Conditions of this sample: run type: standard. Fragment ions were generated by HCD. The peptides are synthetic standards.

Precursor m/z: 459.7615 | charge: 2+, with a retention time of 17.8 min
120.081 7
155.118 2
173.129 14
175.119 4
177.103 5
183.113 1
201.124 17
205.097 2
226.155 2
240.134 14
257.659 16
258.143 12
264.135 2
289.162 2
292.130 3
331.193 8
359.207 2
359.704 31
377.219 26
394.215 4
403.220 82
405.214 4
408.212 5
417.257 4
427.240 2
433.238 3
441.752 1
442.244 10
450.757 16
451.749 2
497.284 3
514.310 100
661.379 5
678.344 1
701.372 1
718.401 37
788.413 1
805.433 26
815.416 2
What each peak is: y1 +R at 175.119; y2 +N at 289.162; y3 +K at 417.257; y4 +P at 514.310; y4++ at 257.659; y5 +F at 661.379; y5++ at 331.193; y6 +G at 718.401; y6++ at 359.704; y7 +S at 805.433; y7++ at 403.220; b2 +LS at 201.124; b3 +G at 258.143; b4 +F at 405.214; y4-NH3 at 497.284; y6-NH3 at 701.372; y7-NH3 at 788.413; y7-H2O++ at 394.215; b2-H2O at 183.113; b3-H2O at 240.134; a2 at 173.129; a4 at 377.219; precursor-H2O++ at 450.757; int. GF-CO at 177.103; int. GF at 205.097; int. PK at 226.155; int. SGF at 292.130; imm. F at 120.081
Candidates, best first:
1. LSGFPKNR [secure, 99%]
Modified residues: none; Molecular formula: C41H67N13O11; Mass error: +0.2 ppm; Bond coverage: 7 of 7